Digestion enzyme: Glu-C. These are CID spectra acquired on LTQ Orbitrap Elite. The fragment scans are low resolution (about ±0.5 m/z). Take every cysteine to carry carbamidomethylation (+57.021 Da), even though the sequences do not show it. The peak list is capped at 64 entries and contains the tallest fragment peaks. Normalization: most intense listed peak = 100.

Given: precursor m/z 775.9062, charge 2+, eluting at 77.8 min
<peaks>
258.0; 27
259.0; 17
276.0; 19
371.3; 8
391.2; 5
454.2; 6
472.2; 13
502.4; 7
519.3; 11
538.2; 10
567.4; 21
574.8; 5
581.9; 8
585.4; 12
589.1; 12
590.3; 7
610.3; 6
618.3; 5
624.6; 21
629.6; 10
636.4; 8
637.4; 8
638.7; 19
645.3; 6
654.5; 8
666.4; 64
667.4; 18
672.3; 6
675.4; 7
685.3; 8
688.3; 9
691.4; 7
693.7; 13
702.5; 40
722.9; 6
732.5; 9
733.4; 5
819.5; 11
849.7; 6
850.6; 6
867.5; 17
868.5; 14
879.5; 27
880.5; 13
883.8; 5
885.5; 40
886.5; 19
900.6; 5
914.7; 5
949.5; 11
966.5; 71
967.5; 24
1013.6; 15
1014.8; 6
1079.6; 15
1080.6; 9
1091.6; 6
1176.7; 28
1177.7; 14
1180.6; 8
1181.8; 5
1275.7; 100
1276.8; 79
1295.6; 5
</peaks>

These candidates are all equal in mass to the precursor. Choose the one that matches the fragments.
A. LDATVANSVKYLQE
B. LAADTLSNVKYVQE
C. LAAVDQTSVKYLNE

B, namely LAADTLSNVKYVQE.

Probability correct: 99%
Assignments: 276.0 is y2, 371.3 is b4, 454.2 is b5-H2O, 472.2 is b5, 538.2 is y4, 567.4 is b6-H2O, 581.9 is y10-H2O++, 585.4 is b6, 589.1 is b11++, 654.5 is b7-H2O, 666.4 is y5, 667.4 is y5 M+1, 672.3 is b7, 702.5 is b13++, 867.5 is b9-H2O, 879.5 is y7, 880.5 is y7 M+1, 885.5 is b9, 886.5 is b9 M+1, 949.5 is y8-NH3, 966.5 is y8, 967.5 is y8 M+1, 1013.6 is b10, 1014.8 is b10 M+1, 1079.6 is y9, 1080.6 is y9 M+1, 1176.7 is b11, 1177.7 is b11 M+1, 1180.6 is y10, 1275.7 is b12, 1276.8 is b12 M+1, 1295.6 is y11